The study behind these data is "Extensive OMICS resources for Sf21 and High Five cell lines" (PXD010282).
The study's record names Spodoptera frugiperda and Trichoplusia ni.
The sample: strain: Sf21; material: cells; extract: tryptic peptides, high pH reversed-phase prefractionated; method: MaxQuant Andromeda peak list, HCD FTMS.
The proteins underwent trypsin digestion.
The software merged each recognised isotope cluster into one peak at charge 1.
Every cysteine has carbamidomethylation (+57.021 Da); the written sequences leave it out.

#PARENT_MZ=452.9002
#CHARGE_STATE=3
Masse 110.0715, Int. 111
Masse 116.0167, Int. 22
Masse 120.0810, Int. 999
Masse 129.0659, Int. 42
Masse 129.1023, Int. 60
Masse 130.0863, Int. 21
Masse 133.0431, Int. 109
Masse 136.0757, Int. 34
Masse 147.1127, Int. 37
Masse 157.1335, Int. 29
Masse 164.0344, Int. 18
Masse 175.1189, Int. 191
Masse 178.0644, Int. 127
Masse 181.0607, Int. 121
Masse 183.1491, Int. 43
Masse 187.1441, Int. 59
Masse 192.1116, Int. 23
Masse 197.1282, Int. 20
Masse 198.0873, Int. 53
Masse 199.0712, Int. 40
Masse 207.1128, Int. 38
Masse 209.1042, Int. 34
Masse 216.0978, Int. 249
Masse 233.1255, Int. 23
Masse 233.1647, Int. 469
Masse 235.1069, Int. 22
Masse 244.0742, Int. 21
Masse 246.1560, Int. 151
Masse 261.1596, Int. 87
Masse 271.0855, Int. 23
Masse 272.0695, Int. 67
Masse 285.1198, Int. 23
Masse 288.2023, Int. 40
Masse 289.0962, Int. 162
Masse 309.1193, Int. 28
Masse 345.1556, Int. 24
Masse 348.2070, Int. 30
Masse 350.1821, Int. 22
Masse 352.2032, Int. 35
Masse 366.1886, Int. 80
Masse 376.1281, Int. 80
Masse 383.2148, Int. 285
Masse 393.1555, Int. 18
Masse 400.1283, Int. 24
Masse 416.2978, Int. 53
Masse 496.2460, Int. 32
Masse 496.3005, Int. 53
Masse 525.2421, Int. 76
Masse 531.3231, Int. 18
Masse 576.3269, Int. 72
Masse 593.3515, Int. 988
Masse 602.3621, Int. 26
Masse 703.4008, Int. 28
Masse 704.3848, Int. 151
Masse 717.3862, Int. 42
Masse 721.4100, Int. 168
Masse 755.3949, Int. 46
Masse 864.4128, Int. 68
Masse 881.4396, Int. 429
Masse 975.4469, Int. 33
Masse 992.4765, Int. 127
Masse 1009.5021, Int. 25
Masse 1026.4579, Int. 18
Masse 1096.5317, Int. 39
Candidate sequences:
  LFSQCQPIHAR, near certain
Modifications: only the fixed ones
Calculated monoisotopic mass: 1355.6768 Da
Mass error: +1.4 ppm
Explained intensity: 79%
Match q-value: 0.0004
Specificity: one end was not made by the enzyme
Marked peaks: 175.1189 y1; 246.1560 y2; 383.2148 y3; 192.1116 y3^2+; 496.3005 y4; 593.3515 y5; 721.4100 y6; 881.4396 y7; 1009.5021 y8; 1096.5317 y9; 261.1596 b2; 366.1886 y3-NH3; 576.3269 y5-NH3; 704.3848 y6-NH3; 864.4128 y7-NH3; 992.4765 y8-NH3; 233.1647 a2; 198.0873 internal SQ-H2O; 207.1128 internal FS-CO; 209.1042 internal HA; 216.0978 internal SQ; 235.1069 internal FS; 289.0962 internal QC; 376.1281 internal SQC; 110.0715 Imm-H; 120.0810 Imm-F; 133.0431 Imm-C(cam)